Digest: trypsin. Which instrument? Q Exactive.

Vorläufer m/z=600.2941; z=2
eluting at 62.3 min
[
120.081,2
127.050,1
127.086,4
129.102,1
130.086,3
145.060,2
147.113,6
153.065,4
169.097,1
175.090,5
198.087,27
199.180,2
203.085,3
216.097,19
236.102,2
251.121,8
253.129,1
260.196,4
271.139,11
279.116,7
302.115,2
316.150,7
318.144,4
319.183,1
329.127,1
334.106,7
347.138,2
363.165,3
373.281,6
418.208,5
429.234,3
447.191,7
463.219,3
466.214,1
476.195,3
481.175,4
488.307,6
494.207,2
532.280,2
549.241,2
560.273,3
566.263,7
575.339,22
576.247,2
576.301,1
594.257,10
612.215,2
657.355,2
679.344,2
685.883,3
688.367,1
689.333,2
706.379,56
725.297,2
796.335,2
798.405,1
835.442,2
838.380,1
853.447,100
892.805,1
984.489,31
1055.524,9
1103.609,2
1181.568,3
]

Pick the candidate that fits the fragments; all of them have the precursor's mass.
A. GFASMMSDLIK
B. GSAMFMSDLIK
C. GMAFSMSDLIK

Option B.

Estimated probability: 99%
Interpreted peaks: 147.113 is y1; 260.196 is y2; 373.281 is y3; 488.307 is y4; 575.339 is y5; 706.379 is y6; 853.447 is y7; 984.489 is y8; 1055.524 is y9; 145.060 is b2; 216.097 is b3; 347.138 is b4; 494.207 is b5; 129.102 is y1-H2O; 130.086 is y1-NH3; 688.367 is y6-H2O; 835.442 is y7-H2O; 127.050 is b2-H2O; 198.087 is b3-H2O; 329.127 is b4-H2O; 476.195 is b5-H2O; 466.214 is a5; 175.090 is internal AM-CO; 203.085 is internal AM; 251.121 is internal MF-CO; 279.116 is internal MF; 316.150 is internal SDL; 334.106 is internal MSD; 429.234 is internal SDLI; 447.191 is internal MSDL; 481.175 is internal FMSD; 120.081 is F immonium